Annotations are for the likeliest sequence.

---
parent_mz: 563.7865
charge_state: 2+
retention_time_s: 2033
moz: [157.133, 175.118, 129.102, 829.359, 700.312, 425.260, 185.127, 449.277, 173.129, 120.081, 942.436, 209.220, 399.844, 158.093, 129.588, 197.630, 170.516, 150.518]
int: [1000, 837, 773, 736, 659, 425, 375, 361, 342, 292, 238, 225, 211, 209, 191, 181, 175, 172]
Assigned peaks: [(157.13, "a2"), (158.09, "y1-NH3"), (175.12, "y1"), (185.13, "b2"), (425.26, "y3"), (700.31, "y5"), (829.36, "y6"), (942.44, "y7")]
Proposed peptide: ALLEC[Carbamidomethyl]DHLR
Assignment confidence: high, 99%
Alternative assignments: n/a
Modified residues: carbamidomethylation on C5
Elemental formula: C47H79N15O15S
Error: -1.4 ppm
Intensity explained: 61%
Organism: Homo sapiens
Order not fixed by the main ion series: A1-L2, C5-D6, H7-L8

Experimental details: In terms of species, the sample is from Homo sapiens. Experimental condition: run type: fraction series; material: kidney cortex biopsy, pooled; fraction: gel slice 04. Cleaved with trypsin. Data acquired on Q Exactive HF.